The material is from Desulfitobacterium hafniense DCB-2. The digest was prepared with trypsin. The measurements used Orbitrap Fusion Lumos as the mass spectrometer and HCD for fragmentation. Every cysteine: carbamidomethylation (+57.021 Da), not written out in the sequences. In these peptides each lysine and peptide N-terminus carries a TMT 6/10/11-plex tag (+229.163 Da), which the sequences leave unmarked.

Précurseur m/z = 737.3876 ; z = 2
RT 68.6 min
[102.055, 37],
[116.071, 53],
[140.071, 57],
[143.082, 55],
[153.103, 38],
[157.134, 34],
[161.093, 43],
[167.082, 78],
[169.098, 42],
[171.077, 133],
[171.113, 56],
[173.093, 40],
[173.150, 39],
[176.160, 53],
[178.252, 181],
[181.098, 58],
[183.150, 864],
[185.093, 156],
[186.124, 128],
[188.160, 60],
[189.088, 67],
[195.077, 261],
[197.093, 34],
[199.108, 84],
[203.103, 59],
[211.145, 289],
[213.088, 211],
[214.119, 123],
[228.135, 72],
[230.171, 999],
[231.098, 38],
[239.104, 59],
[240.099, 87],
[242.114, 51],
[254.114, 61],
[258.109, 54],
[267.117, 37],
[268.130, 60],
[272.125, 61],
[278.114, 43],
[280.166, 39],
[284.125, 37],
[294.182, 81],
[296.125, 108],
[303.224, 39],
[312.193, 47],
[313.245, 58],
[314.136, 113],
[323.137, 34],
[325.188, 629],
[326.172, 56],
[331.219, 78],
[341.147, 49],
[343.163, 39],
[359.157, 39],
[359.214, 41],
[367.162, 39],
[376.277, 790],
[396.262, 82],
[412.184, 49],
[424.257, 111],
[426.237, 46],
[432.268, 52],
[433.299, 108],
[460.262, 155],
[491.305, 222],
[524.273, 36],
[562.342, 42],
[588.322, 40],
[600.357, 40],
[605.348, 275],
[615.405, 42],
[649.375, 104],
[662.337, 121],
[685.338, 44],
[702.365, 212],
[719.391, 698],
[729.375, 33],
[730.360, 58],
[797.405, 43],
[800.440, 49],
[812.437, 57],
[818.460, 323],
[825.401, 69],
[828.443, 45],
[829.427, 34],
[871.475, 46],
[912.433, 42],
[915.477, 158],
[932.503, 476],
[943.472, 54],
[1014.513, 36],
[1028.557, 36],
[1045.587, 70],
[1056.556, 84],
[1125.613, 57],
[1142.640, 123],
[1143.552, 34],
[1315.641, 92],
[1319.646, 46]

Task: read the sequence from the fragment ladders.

The neutral mass of the precursor (m/z 737.3876, 2+) is 1472.761 Da.

In the y series, reading runs from the C-terminus and begins at water plus a proton (19.018):
y1 376.277: +357.259 = K(+229.16)
y2 433.299: +57.022 = G
y3 562.342: +129.043 = E
y4 649.375: +87.033 = S
y5 812.437: +163.062 = Y
y(n) 1014.513: +202.076 = perhaps A + M, or D + S, or T + T (order unknown)
y(n) 1143.552: +129.039 = E
Gap from the last y ion to MH+: 330.22 = T with the terminal +229.16

b ions: N-terminus first, starting mass one proton (1.007):
b1 331.219: +330.212 = T with the terminal +229.16
b2 460.262: +129.043 = E
b(n) 662.337: +202.075 = perhaps A + M, or D + S (order unknown)
b(n) 825.401: +163.064 = Y
b(n) 912.433: +87.032 = S
Last b -> MH+ - H2O (whole peptide): 543.32 = perhaps K(+229.16) + W (order unknown)

Sequence with mass gaps: TE[202.075]YSEGK.

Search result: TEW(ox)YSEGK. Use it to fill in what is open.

202.075 = W(ox) (calculated 202.074)
Calculated mass 1472.755 Da; observed 1472.761 Da.

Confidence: 0.90
Peak labels: 376.277: y1, 433.299: y2, 562.342: y3, 649.375: y4, 325.188: y4++, 812.437: y5, 1014.513: y6, 1143.552: y7, 331.219: b1, 460.262: b2, 662.337: b3, 825.401: b4, 912.433: b5, 303.224: a1, 432.268: a2, 797.405: a4, 102.055: immonium E, 230.171: tag ion